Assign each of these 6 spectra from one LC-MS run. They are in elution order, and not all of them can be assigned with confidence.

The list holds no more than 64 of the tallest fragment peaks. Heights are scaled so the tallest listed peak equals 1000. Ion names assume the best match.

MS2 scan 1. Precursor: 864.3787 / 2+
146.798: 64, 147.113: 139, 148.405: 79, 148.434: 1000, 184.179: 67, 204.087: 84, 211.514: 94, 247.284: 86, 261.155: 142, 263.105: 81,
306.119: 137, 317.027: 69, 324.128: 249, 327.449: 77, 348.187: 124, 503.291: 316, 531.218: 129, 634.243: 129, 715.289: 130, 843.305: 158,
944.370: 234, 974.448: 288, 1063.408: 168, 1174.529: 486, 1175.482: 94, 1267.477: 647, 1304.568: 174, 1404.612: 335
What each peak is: 147.113 -> y1 | 261.155 -> y2 | 306.119 -> b3-H2O | 324.128 -> b3 | 348.187 -> y3 | 634.243 -> b12^2+ | 1174.529 -> y11 | 1267.477 -> b12 | 1404.612 -> y13
Sequence: GEHTEAEGGVYDISNK plus a sodium ion in place of a proton (+21.982 Da), site not determined [tentative, 40%]

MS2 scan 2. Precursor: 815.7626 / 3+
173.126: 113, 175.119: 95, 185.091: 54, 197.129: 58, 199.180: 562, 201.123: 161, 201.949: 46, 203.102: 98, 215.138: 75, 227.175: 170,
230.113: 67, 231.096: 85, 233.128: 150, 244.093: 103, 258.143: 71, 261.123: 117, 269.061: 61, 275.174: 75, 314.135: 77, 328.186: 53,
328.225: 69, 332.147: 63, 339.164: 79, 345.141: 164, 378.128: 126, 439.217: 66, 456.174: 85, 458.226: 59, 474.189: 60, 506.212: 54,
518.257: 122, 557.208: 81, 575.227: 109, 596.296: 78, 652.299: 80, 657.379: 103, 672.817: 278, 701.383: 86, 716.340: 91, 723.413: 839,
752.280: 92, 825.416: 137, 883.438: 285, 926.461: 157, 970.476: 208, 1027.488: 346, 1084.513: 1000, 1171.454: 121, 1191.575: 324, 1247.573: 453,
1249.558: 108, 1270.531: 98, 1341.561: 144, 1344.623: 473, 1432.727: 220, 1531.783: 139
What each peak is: 199.180 -> a2 | 227.175 -> b2 | 258.143 -> y2-NH3 | 275.174 -> y2 | 314.135 -> int. TET-H2O | 328.186 -> int. DIV | 328.225 -> b3 | 332.147 -> int. TET | 345.141 -> int. TQD | 458.226 -> int. TQDI | 518.257 -> y4 | 596.296 -> y9^2+ | 825.416 -> y6 | 926.461 -> y7 | 1191.575 -> y9 | 1432.727 -> y11 | 1531.783 -> y12
Sequence: IITETQDIVLQHQTH[Carbamidomethyl]INEQK [tentative, 40%]

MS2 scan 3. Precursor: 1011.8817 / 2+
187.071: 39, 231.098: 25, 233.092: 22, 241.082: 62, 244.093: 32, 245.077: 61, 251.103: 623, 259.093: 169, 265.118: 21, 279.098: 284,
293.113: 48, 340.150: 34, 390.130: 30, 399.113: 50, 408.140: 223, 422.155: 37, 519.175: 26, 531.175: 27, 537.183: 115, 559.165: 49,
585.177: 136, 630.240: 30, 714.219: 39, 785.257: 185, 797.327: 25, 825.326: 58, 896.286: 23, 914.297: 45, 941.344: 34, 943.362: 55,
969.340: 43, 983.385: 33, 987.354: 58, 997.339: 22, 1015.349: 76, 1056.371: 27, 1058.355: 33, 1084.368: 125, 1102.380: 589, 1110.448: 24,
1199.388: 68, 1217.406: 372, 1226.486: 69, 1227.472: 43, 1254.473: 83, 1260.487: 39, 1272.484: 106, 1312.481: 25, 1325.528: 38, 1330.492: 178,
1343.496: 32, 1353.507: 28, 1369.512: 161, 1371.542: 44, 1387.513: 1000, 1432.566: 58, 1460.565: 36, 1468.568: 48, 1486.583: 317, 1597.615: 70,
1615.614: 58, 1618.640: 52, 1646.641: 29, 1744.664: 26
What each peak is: 187.071 -> int. EG | 231.098 -> int. TE | 241.082 -> int. EE-H2O | 244.093 -> int. GGE | 245.077 -> y2-H2O | 251.103 -> a2 | 259.093 -> int. EE | 265.118 -> int. YE-CO | 279.098 -> b2 | 293.113 -> int. YE | 390.130 -> b3-H2O | 408.140 -> b3 | 422.155 -> int. YEE | 519.175 -> b4-H2O | 537.183 -> b4 | 585.177 -> y6 | 714.219 -> y7 | 785.257 -> y8 | 896.286 -> y9-H2O | 914.297 -> y9 | 997.339 -> y10-H2O | 1015.349 -> y10 | 1084.368 -> y11-H2O | 1102.380 -> y11 | 1199.388 -> y12-H2O | 1217.406 -> y12 | 1312.481 -> y13-H2O | 1330.492 -> y13 | 1369.512 -> y14-H2O | 1387.513 -> y14 | 1468.568 -> y15-H2O | 1486.583 -> y15 | 1597.615 -> y16-H2O | 1615.614 -> y16 | 1618.640 -> a15 | 1646.641 -> b15 | 1744.664 -> y17
Sequence: DYEEVGLDSTEAEGEGGED plus a sodium ion in place of a proton (+21.982 Da), site not determined [fairly confident, 90%]

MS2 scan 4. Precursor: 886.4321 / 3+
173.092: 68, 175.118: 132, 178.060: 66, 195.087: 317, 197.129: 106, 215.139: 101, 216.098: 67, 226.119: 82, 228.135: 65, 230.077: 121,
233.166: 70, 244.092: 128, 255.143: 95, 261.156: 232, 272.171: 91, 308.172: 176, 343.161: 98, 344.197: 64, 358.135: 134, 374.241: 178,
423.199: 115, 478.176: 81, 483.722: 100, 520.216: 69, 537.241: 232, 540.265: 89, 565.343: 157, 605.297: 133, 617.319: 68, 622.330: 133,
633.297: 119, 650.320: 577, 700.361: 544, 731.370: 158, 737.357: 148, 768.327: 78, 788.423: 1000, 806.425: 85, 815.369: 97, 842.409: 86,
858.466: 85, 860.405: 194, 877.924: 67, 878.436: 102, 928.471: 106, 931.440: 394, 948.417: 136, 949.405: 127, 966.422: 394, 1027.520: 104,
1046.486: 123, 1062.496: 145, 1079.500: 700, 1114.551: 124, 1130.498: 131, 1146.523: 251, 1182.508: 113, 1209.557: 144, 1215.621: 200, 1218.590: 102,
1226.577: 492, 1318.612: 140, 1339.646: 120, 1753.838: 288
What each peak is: 173.092 -> int. TA | 195.087 -> b2 | 197.129 -> int. LT-H2O | 215.139 -> int. LT | 216.098 -> int. TN | 228.135 -> int. NI | 230.077 -> int. DN | 244.092 -> int. EN | 261.156 -> y2 | 308.172 -> b3 | 343.161 -> int. LDN | 358.135 -> int. ENN | 374.241 -> y3 | 423.199 -> b4 | 483.722 -> b9^2+ | 520.216 -> b5-NH3 | 537.241 -> b5 | 540.265 -> b10^2+ | 617.319 -> y5 | 622.330 -> a6 | 633.297 -> b6-NH3 | 650.320 -> b6 | 731.370 -> y6 | 737.357 -> b7 | 842.409 -> y7-H2O | 860.405 -> y7 | 931.440 -> y8 | 948.417 -> b9-H2O | 949.405 -> b9-NH3 | 966.422 -> b9 | 1062.496 -> b10-NH3 | 1079.500 -> b10 | 1146.523 -> y10 | 1209.557 -> b11-NH3 | 1226.577 -> b11 | 1318.612 -> y12 | 1339.646 -> b12
Sequence: GHLDNISNN[Deamidated]LFLTATNAENNELNK [tentative, 55%]; else GHLDNISN[Deamidated]NLFLTATNAENNELNK [tentative, 45%]
The site of the modification is ambiguous.

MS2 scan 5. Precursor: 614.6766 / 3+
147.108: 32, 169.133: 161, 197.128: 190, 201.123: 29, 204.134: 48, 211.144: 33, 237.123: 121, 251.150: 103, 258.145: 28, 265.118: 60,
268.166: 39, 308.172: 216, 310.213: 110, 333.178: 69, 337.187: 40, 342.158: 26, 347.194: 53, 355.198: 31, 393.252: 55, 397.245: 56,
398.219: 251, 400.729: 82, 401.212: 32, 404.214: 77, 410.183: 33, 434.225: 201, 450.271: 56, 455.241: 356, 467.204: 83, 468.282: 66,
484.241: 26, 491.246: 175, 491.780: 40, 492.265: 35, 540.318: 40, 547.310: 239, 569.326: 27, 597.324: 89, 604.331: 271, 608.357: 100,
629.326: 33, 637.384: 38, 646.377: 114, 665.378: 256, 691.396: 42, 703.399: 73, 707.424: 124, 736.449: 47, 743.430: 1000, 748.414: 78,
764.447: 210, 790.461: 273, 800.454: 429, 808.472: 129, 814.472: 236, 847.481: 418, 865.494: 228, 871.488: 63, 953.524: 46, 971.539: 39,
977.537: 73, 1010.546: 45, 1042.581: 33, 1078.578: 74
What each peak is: 169.133 -> int. PV-CO | 197.128 -> int. PV | 201.123 -> int. VT | 211.144 -> int. PL | 237.123 -> int. TY-CO | 258.145 -> y2-H2O | 265.118 -> int. TY | 268.166 -> int. APV | 308.172 -> b2 | 310.213 -> int. PLV | 347.194 -> y3 | 397.245 -> int. PVIS | 434.225 -> y4 | 455.241 -> b3 | 468.282 -> int. PVISA | 547.310 -> y5 | 597.324 -> int. PVISAE | 637.384 -> a5 | 646.377 -> y6 | 665.378 -> b5 | 736.449 -> a6 | 743.430 -> y7 | 748.414 -> b13^2+ | 764.447 -> b6 | 814.472 -> y8 | 847.481 -> b7-H2O | 865.494 -> b7 | 977.537 -> y9 | 1010.546 -> b8-H2O | 1078.578 -> y10
Sequence: [Carbamidomethyl]-IHFPLVTYAPVISAEK [doubtful, 35%]; else IH[Carbamidomethyl]FPLVTYAPVISAEK [doubtful, 35%]
The site of the modification is ambiguous.

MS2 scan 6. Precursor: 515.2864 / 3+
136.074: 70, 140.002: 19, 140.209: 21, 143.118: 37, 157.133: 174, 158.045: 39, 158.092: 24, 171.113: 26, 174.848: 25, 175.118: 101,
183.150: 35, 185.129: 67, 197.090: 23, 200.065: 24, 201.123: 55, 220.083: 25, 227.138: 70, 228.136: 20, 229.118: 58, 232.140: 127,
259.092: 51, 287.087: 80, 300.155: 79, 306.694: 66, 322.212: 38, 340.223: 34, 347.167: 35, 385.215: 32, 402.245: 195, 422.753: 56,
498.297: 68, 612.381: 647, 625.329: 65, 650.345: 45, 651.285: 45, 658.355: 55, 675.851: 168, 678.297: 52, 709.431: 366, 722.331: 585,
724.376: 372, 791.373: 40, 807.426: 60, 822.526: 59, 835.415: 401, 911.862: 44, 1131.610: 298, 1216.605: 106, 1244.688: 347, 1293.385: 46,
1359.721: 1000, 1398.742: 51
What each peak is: 143.118 -> int. LG-CO | 157.133 -> a2 | 158.092 -> y1-NH3 | 171.113 -> int. LG | 175.118 -> y1 | 185.129 -> b2 | 201.123 -> int. LD-CO | 228.136 -> int. LGG | 229.118 -> int. LD | 300.155 -> b3 | 306.694 -> y6^2+ | 385.215 -> y4-NH3 | 402.245 -> y4 | 498.297 -> y5-NH3 | 612.381 -> y6 | 709.431 -> y7 | 722.331 -> b7 | 835.415 -> b8 | 1131.610 -> y11 | 1244.688 -> y12 | 1359.721 -> y13
Sequence: ALDLATDLPPLGGIR, carrying a sodium ion in place of a proton (+21.982 Da) at an undetermined site [fairly confident, 90%]

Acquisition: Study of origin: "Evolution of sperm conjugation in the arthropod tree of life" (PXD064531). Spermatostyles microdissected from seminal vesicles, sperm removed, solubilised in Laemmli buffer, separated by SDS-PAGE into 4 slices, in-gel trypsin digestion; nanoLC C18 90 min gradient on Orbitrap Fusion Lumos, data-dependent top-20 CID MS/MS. Protease: trypsin. Data acquired on Orbitrap Fusion Lumos.